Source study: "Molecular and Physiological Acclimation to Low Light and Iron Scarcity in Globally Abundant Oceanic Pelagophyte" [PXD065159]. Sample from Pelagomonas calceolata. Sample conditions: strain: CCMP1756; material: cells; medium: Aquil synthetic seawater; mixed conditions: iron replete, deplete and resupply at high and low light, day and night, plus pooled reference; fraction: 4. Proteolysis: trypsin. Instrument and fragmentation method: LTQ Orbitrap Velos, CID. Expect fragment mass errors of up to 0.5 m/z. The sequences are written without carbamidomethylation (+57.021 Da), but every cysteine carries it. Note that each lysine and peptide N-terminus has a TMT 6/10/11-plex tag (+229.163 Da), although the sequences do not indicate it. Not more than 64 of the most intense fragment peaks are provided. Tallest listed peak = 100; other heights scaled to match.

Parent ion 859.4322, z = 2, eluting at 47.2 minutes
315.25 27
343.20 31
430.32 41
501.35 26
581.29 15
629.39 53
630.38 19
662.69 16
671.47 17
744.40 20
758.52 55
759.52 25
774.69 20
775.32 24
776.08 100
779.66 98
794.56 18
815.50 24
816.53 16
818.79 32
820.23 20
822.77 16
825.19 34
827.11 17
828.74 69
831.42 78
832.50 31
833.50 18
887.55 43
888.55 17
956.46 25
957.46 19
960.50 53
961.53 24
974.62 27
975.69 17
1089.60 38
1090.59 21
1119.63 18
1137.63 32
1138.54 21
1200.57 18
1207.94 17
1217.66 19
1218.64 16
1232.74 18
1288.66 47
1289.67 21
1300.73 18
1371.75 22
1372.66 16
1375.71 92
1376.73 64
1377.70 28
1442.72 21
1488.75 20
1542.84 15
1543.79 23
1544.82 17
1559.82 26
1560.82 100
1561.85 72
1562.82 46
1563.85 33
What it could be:
1) LSAQEESYYAATR 0.99
Modified residues: only the fixed ones
Calculated monoisotopic mass: 1716.8522 Da
Share of listed intensity explained: 56%
Protein match: Uncharacterized protein (PCAL00307_LOCUS803, A0A7S3ZK65)
Organism: Pelagomonas calceolata
Marked peaks:
315.25 27 a1
343.20 31 b1
430.32 41 b2
501.35 26 b3
581.29 15 y5
629.39 53 b4
630.38 19 b4 isotope
662.69 16 none
671.47 17 none
744.40 20 y6
758.52 55 b5
759.52 25 b5 isotope
774.69 20 none
775.32 24 none
776.08 100 none
779.66 98 none
794.56 18 none
815.50 24 none
816.53 16 none
818.79 32 none
820.23 20 none
822.77 16 none
825.19 34 none
827.11 17 none
828.74 69 none
831.42 78 y7
832.50 31 y7 isotope
833.50 18 none
887.55 43 b6
888.55 17 b6 isotope
956.46 25 b7-H2O
957.46 19 b7-H2O isotope
960.50 53 y8
961.53 24 y8 isotope
974.62 27 b7
975.69 17 b7 isotope
1089.60 38 y9
1090.59 21 y9 isotope
1119.63 18 b8-H2O
1137.63 32 b8
1138.54 21 b8 isotope
1200.57 18 y10-NH3
1207.94 17 none
1217.66 19 y10
1218.64 16 y10 isotope
1232.74 18 none
1288.66 47 y11
1289.67 21 y11 isotope
1300.73 18 b9
1371.75 22 b10
1372.66 16 b10 isotope
1375.71 92 y12
1376.73 64 y12 isotope
1377.70 28 none
1442.72 21 b11
1488.75 20 none
1542.84 15 none
1543.79 23 b12
1544.82 17 b12 isotope
1559.82 26 none
1560.82 100 none
1561.85 72 none
1562.82 46 none
1563.85 33 none